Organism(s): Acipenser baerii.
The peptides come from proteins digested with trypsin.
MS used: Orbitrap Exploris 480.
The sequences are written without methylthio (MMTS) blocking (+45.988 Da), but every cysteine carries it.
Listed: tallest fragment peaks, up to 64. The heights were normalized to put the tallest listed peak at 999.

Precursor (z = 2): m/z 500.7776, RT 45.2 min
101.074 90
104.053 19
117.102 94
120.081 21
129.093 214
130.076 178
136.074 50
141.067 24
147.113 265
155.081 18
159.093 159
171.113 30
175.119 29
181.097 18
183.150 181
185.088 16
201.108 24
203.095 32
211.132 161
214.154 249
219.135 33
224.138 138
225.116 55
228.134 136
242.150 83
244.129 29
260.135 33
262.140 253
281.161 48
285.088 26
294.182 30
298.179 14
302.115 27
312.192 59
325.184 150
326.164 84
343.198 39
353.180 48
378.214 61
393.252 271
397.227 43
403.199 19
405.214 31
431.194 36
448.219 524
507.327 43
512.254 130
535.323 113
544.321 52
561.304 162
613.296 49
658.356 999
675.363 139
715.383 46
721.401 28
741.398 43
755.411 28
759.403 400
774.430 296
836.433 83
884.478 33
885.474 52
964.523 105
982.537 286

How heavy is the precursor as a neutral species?
Neutral mass: 999.541 Da; formula: (m/z − 1.00728) × 2.

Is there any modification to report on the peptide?
Nope.

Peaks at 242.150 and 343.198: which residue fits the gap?
The separation is 101.048, consistent with threonine (T) at residue mass 101.048.

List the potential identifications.
QLTPIWDK
Match confidence: 0.99

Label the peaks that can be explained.
147.11 = y(1); 159.09 = imm W; 214.15 = a(2); 224.14 = b(2)-18; 242.15 = b(2); 244.13 = y(2)-18; 262.14 = y(2); 294.18 = internal LTP-18; 302.12 = internal WD; 312.19 = internal LTP; 325.18 = b(3)-18; 343.20 = b(3); 431.19 = y(3)-17; 448.22 = y(3); 535.32 = b(5)-18; 561.30 = y(4); 658.36 = y(5); 721.40 = b(6)-18; 741.40 = y(6)-18; 759.40 = y(6); 836.43 = b(7)-18

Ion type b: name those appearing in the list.
b2 and b3.

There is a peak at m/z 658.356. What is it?
The identity of the m/z 658.356 peak is y(5): the last 5 residues (PIWDK), charge 1+.

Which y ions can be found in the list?
y1, y2, y3, y4, y5 and y6.